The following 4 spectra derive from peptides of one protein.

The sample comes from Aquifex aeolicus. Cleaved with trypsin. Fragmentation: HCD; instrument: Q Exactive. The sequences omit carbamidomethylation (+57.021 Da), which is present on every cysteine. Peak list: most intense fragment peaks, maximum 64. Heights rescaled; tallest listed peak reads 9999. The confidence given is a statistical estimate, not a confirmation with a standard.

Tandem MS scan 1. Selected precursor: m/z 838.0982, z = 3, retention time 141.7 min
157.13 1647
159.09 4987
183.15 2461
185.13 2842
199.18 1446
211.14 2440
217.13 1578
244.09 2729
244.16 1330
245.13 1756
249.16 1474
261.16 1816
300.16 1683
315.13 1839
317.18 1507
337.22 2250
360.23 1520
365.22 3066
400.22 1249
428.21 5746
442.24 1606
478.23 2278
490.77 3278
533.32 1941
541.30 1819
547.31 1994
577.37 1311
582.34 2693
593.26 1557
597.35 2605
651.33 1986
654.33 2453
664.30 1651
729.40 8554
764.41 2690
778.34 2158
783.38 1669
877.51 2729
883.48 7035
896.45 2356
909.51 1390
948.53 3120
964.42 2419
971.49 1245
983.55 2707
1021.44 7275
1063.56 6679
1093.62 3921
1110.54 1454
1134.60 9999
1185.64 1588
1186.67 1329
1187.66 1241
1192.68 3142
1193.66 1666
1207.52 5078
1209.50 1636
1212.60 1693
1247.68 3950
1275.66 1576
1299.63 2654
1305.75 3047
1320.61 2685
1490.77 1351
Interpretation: RNPTIFPGPLVLWGWNADAMEK
ID confidence: confident, 99%
Alternatives: -
Ions assigned: 159.09 [Imm-W], 365.22 [int. PGPL], 442.24 [b8++], 478.23 [y4+], 490.77 [b9++], 547.31 [b10++], 577.37 [int. PGPLVL], 582.34 [b5+], 593.26 [y5+], 664.30 [y6+], 729.40 [b6+], 778.34 [y7+], 883.48 [b8+], 964.42 [y8+], 1021.44 [y9+], 1093.62 [b10+], 1110.54 [b20-NH3++], 1192.68 [b11+], 1207.52 [y10+], 1305.75 [b12+], 1320.61 [y11+]

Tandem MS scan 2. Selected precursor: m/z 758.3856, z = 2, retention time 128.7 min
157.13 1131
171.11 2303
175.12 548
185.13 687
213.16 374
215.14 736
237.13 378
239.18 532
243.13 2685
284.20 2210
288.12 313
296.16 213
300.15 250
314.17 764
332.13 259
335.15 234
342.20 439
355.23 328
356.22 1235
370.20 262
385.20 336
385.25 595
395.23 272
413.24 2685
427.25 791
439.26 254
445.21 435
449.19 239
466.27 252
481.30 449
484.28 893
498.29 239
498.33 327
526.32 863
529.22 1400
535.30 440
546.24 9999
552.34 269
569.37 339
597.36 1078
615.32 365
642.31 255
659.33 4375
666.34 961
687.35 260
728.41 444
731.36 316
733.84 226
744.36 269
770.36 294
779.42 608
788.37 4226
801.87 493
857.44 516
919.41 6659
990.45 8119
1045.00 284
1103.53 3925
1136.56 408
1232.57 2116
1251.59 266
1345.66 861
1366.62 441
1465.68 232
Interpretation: AVLELAMEIPNCR
ID confidence: confident, 99%
Alternatives: -
Ions assigned: 157.13 [int. LA-CO], 171.11 [b2+], 175.12 [y1+], 185.13 [int. LA], 213.16 [int. VL], 215.14 [int. LE-CO], 243.13 [int. LE], 284.20 [b3+], 296.16 [int. ELA-H2O], 314.17 [int. ELA], 332.13 [int. AME], 335.15 [y2+], 342.20 [int. VLE], 356.22 [int. LEL], 395.23 [b4-H2O+], 413.24 [b4+], 427.25 [int. LELA], 445.21 [int. ELAM], 449.19 [y3+], 498.33 [a5+], 526.32 [b5+], 529.22 [y4-NH3+], 546.24 [y4+], 569.37 [a6+], 597.36 [b6+], 642.31 [y5-NH3+], 659.33 [y5+], 728.41 [b7+], 770.36 [y6-H2O+], 788.37 [y6+], 857.44 [b8+], 919.41 [y7+], 990.45 [y8+], 1103.53 [y9+], 1232.57 [y10+], 1345.66 [y11+]

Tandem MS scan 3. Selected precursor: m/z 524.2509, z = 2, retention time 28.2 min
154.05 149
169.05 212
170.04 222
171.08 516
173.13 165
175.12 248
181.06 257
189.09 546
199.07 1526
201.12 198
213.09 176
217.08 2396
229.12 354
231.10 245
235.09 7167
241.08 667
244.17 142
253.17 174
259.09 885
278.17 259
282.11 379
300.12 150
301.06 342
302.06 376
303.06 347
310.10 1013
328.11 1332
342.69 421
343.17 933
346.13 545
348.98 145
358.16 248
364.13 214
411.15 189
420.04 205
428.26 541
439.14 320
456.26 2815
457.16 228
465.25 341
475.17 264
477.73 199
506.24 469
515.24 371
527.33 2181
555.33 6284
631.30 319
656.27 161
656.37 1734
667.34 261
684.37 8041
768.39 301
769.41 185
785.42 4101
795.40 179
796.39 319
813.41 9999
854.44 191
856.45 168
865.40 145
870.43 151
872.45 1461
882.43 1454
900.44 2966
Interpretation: RGEIVEESE
ID confidence: confident, 99%
Alternatives: -
Ions assigned: 201.12 [int. VE-CO], 217.08 [y2-H2O+], 229.12 [int. VE], 231.10 [int. EE-CO], 235.09 [y2+], 241.08 [int. EE-H2O], 259.09 [int. EE], 278.17 [b5++], 342.69 [b6++], 343.17 [b3+], 346.13 [y3-H2O+], 358.16 [int. VEE], 364.13 [y3+], 428.26 [a4+], 456.26 [b4+], 475.17 [y4-H2O+], 515.24 [parent-H2O++], 527.33 [a5+], 555.33 [b5+], 656.37 [a6+], 667.34 [b6-NH3+], 684.37 [b6+], 785.42 [a7+], 795.40 [b7-H2O+], 796.39 [b7-NH3+], 813.41 [b7+], 872.45 [a8+], 882.43 [b8-H2O+], 900.44 [b8+]

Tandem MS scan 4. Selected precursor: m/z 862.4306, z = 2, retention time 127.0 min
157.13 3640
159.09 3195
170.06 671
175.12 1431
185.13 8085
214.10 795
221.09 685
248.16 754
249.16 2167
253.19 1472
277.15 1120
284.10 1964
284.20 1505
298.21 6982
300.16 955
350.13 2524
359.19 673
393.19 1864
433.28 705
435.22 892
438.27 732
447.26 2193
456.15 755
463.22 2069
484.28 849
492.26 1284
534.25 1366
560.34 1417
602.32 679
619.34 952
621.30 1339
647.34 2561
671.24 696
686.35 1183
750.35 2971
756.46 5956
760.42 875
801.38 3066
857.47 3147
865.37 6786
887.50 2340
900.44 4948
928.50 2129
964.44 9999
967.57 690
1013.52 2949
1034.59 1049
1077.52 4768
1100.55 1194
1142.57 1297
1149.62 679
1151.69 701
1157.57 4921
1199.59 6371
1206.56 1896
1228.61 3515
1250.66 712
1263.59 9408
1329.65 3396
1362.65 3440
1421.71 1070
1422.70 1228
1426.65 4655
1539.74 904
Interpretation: ALLYGEIVDEEVAM[Oxidation]R
ID confidence: confident, 99%
Alternatives: -
Ions assigned: 157.13 [a2+], 175.12 [y1+], 185.13 [b2+], 221.09 [int. YG], 249.16 [int. LY-CO], 277.15 [int. LY], 298.21 [b3+], 300.16 [int. GEI], 350.13 [int. YGE], 393.19 [y3+], 447.26 [int. LLYG], 463.22 [int. LYGE], 492.26 [y4+], 619.34 [a6+], 621.30 [y5+], 647.34 [b6+], 686.35 [y6-CH4SO+], 750.35 [y6+], 760.42 [b7+], 801.38 [y7-CH4SO+], 865.37 [y7+], 900.44 [y8-CH4SO+], 964.44 [y8+], 1013.52 [y9-CH4SO+], 1077.52 [y9+], 1142.57 [y10-CH4SO+], 1199.59 [y11-CH4SO+], 1206.56 [y10+], 1263.59 [y11+], 1362.65 [y12-CH4SO+], 1426.65 [y12+], 1539.74 [y13+]

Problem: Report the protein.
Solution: 2-oxoglutarate:ferredoxin oxidoreductase (aq_1166, O67228).

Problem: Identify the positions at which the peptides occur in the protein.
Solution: ALLYGEIVDEEVAMR (37-51), RNPTIFPGPLVLWGWNADAMEK (61-82), AVLELAMEIPNCR (85-97), RGEIVEESE (236-244).

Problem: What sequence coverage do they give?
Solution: 59/244 residues (24%).